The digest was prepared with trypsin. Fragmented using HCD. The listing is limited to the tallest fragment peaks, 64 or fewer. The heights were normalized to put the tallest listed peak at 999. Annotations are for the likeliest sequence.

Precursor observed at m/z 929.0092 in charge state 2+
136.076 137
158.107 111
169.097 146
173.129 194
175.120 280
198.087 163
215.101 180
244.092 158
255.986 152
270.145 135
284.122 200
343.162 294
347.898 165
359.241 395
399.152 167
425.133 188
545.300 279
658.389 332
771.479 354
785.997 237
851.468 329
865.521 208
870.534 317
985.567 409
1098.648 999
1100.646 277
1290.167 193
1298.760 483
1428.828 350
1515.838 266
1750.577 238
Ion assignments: 1098.648 is y10+, 1298.760 is y12+, 985.567 is y9+, 359.241 is y3+, 771.479 is y7+, 658.389 is y6+, 870.534 is y8+, 343.162 is b3+, 175.120 is y1+, 545.300 is y5+, 215.101 is b2+, 244.092 is int DQ
Possible sequences:
- VDQSESILDVLLADALR (prob. 99%)
Elemental formula: C80H137N21O29
Error: +7.9 ppm
Share of listed intensity explained: 54%
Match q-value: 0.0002